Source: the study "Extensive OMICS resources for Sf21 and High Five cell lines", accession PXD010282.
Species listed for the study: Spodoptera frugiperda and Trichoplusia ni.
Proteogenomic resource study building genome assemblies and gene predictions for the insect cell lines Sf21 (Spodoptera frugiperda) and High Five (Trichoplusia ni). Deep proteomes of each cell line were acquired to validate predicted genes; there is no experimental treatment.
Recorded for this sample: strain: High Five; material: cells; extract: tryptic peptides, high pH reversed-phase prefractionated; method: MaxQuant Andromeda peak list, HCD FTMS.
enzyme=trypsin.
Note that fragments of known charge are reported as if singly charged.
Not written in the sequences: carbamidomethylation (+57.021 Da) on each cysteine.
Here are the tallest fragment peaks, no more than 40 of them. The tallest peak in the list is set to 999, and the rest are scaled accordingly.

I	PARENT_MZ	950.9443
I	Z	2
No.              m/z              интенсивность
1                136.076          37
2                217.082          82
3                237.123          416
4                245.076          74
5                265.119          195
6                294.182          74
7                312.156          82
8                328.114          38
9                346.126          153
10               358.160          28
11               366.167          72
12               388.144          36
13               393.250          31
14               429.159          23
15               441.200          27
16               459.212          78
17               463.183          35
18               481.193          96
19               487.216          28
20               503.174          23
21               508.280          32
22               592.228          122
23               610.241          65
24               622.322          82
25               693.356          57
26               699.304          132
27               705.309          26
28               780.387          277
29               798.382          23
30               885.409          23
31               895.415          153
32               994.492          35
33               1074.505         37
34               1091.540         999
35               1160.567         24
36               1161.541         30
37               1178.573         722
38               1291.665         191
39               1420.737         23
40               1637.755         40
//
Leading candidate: TYTDELSPVDSANDVFK (confident)
Modified residues: none
Elemental formula: C83H125N19O32
Theoretical neutral mass: 1899.8738 Da
Precursor error: +0.1 ppm
Share of listed intensity explained: 92%
Cleavages seen: 14 of 16
From protein: NADH dehydrogenase [ubiquinone] iron-sulfur protein 3, mitochondrial (LOC113505291, A0A7E5WTW0)
Species: Trichoplusia ni
Explained peaks: imm Y = 136.076; internal TD = 217.082; a2 = 237.123; internal DE = 245.076; b2 = 265.119; y2 = 294.182; internal PVD = 312.156; internal TDE-H2O = 328.114; internal TDE = 346.126; internal DEL = 358.160; b3 = 366.167; y3 = 393.250; internal TDEL = 459.212; b4-H2O = 463.183; b4 = 481.193; y4 = 508.280; b5-H2O = 592.228; b5 = 610.241; y5 = 622.322; y6 = 693.356; b6-H2O = 705.309; y7 = 780.387; y8 = 895.415; y9 = 994.492; y10-NH3 = 1074.505; y10 = 1091.540; y11-H2O = 1160.567; y11-NH3 = 1161.541; y11 = 1178.573; y12 = 1291.665